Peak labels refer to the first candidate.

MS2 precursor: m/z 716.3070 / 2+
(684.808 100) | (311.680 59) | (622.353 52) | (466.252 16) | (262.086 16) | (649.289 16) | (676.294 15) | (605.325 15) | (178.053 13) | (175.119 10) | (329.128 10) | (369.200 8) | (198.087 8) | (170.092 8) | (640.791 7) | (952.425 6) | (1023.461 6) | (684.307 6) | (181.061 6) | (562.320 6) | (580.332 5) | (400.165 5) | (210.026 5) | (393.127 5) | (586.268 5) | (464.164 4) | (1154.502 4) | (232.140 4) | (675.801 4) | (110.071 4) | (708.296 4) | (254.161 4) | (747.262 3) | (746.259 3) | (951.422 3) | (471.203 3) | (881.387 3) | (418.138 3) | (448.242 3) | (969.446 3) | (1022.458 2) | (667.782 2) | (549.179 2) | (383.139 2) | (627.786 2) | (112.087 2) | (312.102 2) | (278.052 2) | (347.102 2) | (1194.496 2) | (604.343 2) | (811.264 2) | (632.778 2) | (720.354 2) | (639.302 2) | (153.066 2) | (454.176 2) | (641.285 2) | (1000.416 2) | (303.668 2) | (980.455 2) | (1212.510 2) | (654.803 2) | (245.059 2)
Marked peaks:
mz,ion
175.119,y(1) +R
232.140,y(2) +G
369.200,y(3) +H
622.353,y(5) +PR
262.086,b(2) +NM(ox)
393.127,b(3) +M
464.164,b(4) +A
605.325,y(5)-NH3
720.354,y(6)-NH3
951.422,y(8)-NH3
1022.458,y(9)-NH3
198.087,b(2)-CH4SO
245.059,b(2)-NH3
329.128,b(3)-CH4SO
400.165,b(4)-CH4SO
471.203,b(5)-CH4SO
746.259,b(7)-CH4SO
684.307,precursor-CH4SO++
347.102,AC(cam)D internal
418.138,AAC(cam)D internal
448.242,PRHG internal
110.071,imm(H)
112.087,imm(R-NH3)
Call: NM(ox)MAAC(cam)DPRHGR, probability 99%
Molecular formula: C54H90N22O18S3 | Monoisotopic mass: 1430.5966 Da | Mass error: +2.0 ppm | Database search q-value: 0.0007

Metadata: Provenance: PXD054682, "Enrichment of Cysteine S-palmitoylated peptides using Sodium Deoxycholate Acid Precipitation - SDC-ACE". The study's record names Acyrthosiphon pisum and Mus musculus. Recorded for this sample: material: tissue membrane protein fraction (pooled TMT mix of six tissues); tmt channels: kidney, heart, brain, liver, brown adipose tissue, white adipose tissue (2 replicates each), tissue mixture; extract: SDC-ACE enriched de-palmitoylated peptides; method: TMTpro labelling, high pH RP fractionation, Orbitrap Exploris 480, HCD; fraction: high pH fraction 04. Proteins were cut into peptides with trypsin. MS/MS fragmentation: HCD.